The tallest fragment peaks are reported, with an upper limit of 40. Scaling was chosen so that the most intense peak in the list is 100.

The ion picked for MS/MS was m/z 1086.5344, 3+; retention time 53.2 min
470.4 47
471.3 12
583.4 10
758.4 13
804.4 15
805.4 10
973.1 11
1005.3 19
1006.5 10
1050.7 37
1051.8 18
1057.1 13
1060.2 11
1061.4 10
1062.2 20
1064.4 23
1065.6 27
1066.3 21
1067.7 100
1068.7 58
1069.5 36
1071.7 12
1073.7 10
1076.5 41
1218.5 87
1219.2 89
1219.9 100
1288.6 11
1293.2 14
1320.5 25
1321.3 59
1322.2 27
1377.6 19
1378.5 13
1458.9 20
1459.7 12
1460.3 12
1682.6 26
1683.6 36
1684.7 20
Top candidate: GQGVYLGM(ox)PGC(cam)LPAYDALAGEFIKASSIEAR
Conf.: possible
Fragment matches:
| m/z | ion |
|---|---|
| 1005.3 | y19^2+ |
| 1218.5 | y23^2+ |
| 1320.5 | y25^2+ |
| 1377.6 | y26^2+ |
| 1458.9 | y27^2+ |
| 973.1 | y27^3+ |
| 1067.7 | y30^3+ |
| 804.4 | b8-H2O |
| 1060.2 | b21-H2O^2+ |

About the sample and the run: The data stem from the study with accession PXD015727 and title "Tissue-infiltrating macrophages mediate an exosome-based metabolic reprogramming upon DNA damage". Sample: Mus musculus. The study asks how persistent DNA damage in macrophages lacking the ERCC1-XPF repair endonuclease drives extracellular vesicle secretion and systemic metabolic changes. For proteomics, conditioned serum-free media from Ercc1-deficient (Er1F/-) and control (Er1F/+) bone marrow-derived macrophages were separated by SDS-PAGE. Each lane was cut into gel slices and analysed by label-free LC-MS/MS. Proteolysis: trypsin. The data come from LTQ Orbitrap. Fragment tolerance: 0.5 m/z.